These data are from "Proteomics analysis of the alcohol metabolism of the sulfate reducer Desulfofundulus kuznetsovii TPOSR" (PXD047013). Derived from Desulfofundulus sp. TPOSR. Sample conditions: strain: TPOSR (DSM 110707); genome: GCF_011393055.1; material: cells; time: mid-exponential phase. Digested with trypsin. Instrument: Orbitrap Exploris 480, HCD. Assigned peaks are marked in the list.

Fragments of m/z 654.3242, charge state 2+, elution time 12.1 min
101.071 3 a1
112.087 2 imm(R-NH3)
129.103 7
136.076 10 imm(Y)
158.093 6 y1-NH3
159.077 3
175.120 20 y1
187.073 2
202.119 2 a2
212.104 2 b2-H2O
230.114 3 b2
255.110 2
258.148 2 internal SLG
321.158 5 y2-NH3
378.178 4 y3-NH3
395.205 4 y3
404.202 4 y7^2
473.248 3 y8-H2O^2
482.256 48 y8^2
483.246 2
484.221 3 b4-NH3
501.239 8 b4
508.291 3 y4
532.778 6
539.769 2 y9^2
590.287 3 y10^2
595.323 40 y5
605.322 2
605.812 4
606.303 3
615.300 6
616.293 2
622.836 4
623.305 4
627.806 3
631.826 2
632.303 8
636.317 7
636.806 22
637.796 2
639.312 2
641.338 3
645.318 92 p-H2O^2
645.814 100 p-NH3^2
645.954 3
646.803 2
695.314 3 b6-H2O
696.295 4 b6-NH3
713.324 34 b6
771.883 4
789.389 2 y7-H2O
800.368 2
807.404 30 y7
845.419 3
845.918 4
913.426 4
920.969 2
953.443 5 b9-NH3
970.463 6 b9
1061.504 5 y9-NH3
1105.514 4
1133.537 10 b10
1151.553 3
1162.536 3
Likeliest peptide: QTDRPDSLGYR - firm, 99%
Modifications: none | Molecular formula: C54H86N18O20 | Calculated monoisotopic mass: 1306.6266 Da | Precursor error: +5.6 ppm | Backbone bonds with an ion: 9 of 10 | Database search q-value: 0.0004 | Protein match: Predicted transcription factor, homolog of eukaryotic MBF1 (SAMN02745219_02118, A0A1M6HVD3) | Position in protein: 131-141 | Termini: one end was not made by the enzyme